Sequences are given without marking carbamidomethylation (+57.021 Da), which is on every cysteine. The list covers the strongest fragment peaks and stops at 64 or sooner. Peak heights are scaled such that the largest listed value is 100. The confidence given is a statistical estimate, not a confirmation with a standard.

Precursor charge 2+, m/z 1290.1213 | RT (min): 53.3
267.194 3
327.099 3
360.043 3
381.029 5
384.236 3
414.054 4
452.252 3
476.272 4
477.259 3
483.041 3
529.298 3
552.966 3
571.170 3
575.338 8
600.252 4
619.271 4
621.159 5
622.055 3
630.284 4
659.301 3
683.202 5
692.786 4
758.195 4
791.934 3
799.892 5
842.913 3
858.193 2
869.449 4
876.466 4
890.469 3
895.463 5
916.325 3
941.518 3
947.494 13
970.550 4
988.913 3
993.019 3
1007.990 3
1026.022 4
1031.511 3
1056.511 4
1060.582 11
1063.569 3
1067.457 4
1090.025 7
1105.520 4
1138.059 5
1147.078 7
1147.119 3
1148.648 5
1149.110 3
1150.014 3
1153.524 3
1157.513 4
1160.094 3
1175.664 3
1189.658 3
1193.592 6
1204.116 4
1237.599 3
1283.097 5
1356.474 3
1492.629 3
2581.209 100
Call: AEAVCSQDAMDDIILASDVVMVAR
Posterior probability: 0.60
Close rivals: -
Precursor neutral mass: 2578.228 Da
Interpreted peaks: 476.272 [y4+], 575.338 [y5+], 600.252 [b6-H2O+], 876.466 [y8+], 947.494 [y9+], 1060.582 [y10+]

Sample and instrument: Species in the dataset: Saccharomyces cerevisiae and Escherichia coli str. K-12 substr. W3110. Sample conditions: extract: newly synthesised protein eluate (amino acid-blocked streptavidin beads). The proteins were cleaved with trypsin. What were the spectra measured on? Bruker Daltonics timsTOF series.